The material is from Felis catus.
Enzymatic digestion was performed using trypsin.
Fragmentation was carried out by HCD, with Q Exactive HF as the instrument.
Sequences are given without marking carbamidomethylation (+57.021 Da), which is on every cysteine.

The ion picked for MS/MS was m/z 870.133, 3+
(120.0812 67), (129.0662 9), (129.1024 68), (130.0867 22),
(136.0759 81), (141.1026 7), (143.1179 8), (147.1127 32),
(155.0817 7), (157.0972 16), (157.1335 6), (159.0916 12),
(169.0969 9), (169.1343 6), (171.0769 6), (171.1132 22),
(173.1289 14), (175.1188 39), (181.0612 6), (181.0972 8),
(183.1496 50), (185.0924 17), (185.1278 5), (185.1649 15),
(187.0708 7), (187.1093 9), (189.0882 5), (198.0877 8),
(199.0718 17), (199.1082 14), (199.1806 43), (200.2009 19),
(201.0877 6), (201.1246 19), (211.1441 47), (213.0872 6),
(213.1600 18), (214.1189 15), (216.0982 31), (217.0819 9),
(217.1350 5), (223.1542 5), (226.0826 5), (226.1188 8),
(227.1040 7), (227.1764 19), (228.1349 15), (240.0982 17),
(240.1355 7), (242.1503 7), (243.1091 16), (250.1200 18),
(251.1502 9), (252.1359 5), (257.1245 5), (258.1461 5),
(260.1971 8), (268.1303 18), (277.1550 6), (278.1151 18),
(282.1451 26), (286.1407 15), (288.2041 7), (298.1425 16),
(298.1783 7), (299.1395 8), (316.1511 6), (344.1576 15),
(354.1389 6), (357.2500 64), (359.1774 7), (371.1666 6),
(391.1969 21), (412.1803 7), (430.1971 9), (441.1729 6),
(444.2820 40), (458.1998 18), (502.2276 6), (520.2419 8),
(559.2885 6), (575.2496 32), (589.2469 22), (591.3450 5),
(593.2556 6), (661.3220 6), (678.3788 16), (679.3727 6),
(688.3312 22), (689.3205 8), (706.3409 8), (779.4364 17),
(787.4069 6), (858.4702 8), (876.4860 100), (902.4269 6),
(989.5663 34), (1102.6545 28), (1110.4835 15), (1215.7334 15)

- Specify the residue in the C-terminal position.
  Lysine, i.e. K.

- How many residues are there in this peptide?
  The peptide has 23 residues.

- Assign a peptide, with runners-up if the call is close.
  ESVNYLVSQQNMLLLPTSFSPLK [very strong]

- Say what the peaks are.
  y1 = 147.1127 | y2 = 260.1971 | y3 = 357.2500 | y4 = 444.2820 | y5 = 591.3450 | y6 = 678.3788 | y7 = 779.4364 | y8 = 876.4860 | y9 = 989.5663 | y10 = 1102.6545 | y11 = 1215.7334 | b2 = 217.0819 | b3 = 316.1511 | b4 = 430.1971 | b5 = 593.2556 | b6 = 706.3409 | y1-H2O = 129.1024 | y1-NH3 = 130.0867 | y8-H2O = 858.4702 | b2-H2O = 199.0718 | b3-H2O = 298.1425 | b4-H2O = 412.1803 | b5-H2O = 575.2496 | b6-H2O = 688.3312 | b6-NH3 = 689.3205 | b7-H2O = 787.4069 | a2 = 189.0882 | internal SP-CO = 157.0972 | internal SV-H2O = 169.0969 | internal PT-CO = 171.1132 | internal PT-H2O = 181.0972 | internal LP-CO = 183.1496 | internal SP = 185.0924 | internal LV-CO = 185.1649 | internal SV = 187.1093 | internal SQ-H2O = 198.0877 | internal PT = 199.1082 | internal LL-CO = 199.1806 | internal LP = 211.1441 | internal LV = 213.1600 | internal VN = 214.1189 | internal SQ = 216.0982 | internal LL = 227.1764 | internal QN = 243.1091 | internal NY-CO = 250.1200 | internal QQ = 257.1245 | internal PTS-H2O = 268.1303 | internal YL = 277.1550 | internal NY = 278.1151 | internal PTS = 286.1407 | internal SPL = 298.1783 | internal SQQ = 344.1576 | internal NML = 359.1774 | internal QQN = 371.1666 | internal NYL = 391.1969 | internal SQQN = 458.1998 | internal PTSFS = 520.2419 | imm(F) = 120.0812 | imm(Y) = 136.0759

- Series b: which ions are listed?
  b2, b3, b4, b5 and b6.

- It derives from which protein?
  NIPSNAP domain-containing protein (NIPSNAP3B, A0ABI7WQD2), residues 224 to 246.

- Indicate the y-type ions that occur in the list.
  y1, y2, y3, y4, y5, y6, y7, y8, y9, y10 and y11.

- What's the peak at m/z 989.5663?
  mz=989.5663; ion=y9; description=the last 9 residues (LPTSFSPLK), charge 1+